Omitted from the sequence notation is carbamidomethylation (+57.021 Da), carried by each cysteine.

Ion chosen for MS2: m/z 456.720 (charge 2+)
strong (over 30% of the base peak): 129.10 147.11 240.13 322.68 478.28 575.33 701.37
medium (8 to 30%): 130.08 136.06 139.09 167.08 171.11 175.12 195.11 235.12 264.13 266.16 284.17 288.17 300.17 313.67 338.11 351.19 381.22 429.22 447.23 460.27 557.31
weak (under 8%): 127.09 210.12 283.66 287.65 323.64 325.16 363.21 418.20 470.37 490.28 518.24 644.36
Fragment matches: 322.68 (y6-H3PO4++), 478.28 (y4), 575.33 (y5), 129.10 (y1-H2O), 240.13 (b3-H3PO4), 701.37 (y7-H3PO4), 147.11 (y1), 351.19 (y7-H3PO4++), 381.22 (y3), 235.12 (int. PH), 338.11 (b3), 171.11 (b2), 130.08 (y1-NH3), 284.17 (y2), 460.27 (y4-H2O), 266.16 (y2-H2O), 288.17 (y5++), 429.22 (int. PPPH), 195.11 (int. PP), 363.21 (y3-H2O)
Proposed peptides:
1. LGS[+79.9663]PPPHK (firm)
Modifications: phosphorylation on S3
Calculated monoisotopic mass: 911.4266 Da
Bonds covered: 6 of 7
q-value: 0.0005
From protein: Switch-associated protein 70 (SWAP70, Q9UH65)
Organism: Homo sapiens
Precursor neutral mass: 911.425 Da
Order not shown by the fragments: L1-G2

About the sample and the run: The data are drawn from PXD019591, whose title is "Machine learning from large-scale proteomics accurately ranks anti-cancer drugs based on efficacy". Organism: Homo sapiens. The sample: material: cancer cell line. Protein digestion was performed with trypsin. Source instrument: Q Exactive Plus.